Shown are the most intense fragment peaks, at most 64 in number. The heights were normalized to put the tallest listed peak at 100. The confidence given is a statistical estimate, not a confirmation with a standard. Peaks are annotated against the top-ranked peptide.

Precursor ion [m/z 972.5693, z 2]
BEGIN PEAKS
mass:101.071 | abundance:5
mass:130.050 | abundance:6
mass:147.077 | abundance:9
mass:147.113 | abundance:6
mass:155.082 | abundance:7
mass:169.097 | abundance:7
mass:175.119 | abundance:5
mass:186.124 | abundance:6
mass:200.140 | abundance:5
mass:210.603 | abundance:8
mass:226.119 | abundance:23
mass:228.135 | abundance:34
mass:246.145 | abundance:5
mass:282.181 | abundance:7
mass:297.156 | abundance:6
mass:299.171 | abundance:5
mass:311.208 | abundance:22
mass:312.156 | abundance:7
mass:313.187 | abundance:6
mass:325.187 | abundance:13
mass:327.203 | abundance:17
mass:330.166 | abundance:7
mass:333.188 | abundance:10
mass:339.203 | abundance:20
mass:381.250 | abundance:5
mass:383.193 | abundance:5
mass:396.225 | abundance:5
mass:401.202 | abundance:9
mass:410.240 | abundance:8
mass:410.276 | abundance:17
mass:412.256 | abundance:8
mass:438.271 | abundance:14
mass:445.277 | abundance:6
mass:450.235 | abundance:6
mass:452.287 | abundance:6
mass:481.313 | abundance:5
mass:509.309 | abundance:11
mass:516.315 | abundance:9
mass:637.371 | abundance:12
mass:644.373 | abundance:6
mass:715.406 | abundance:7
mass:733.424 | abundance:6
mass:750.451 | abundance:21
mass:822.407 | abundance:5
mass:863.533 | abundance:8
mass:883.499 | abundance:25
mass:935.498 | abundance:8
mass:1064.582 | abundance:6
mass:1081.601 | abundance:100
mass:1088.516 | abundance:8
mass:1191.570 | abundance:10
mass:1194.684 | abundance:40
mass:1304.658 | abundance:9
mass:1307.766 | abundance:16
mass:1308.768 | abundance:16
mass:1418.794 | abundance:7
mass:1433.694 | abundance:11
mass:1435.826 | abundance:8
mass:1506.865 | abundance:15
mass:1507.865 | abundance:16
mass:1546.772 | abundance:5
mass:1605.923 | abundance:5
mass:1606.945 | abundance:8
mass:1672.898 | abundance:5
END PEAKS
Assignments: 147.113 y1+ +K, 445.277 y4+ +GQI, 516.315 y5+ +A, 644.373 y6+ +Q, 715.406 y7+ +A, 883.499 y9+ +PA, 1081.601 y11+ +PT, 1194.684 y12+ +I, 1307.766 y13+ +I, 1435.826 y14+ +Q, 1506.865 y15+ +A, 1605.923 y16+ +V, 155.082 b2+ +GP, 226.119 b3+ +A, 339.203 b4+ +I, 438.271 b5+ +V, 509.309 b6+ +A, 637.371 b7+ +Q, 750.451 b8+ +I, 863.533 b9+ +I, 1064.582 y11-NH3+, 1418.794 y14-NH3+, 733.424 b8-NH3+, 311.208 a4+, 410.276 a5+, 481.313 a6+, 169.097 int(PA), 282.181 int(PAI), 299.171 int(VAQ), 313.187 int(AQI), 381.250 int(PAIV), 412.256 int(IVAQ), 452.287 int(QIIP), 101.071 Q immonium, 1308.768 y13+ isotope, 1507.865 y15+ isotope
Assignment: GPAIVAQIIPTPAAQAGQIK
Match probability: 0.99
Other possibilities: none close
Molecular formula: C88H150N24O25
Precursor mass error: +1.9 ppm
Matched intensity: 68%
Cleavages seen: 14 of 19
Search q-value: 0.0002
Protein match: Catenin alpha-2-like (LOC116299831, A0A6P8IB19)
Precursor neutral mass: 1943.124 Da
Residues the ladder does not order: G1-P2, P10-T11, P12-A13, G17-I19

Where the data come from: Source organism: Actinia fragacea. Experimental condition: extract: SDT buffer protein extract, trypsin digest. Digestion: trypsin. The instrument was Q Exactive HF, and the fragmentation method was HCD.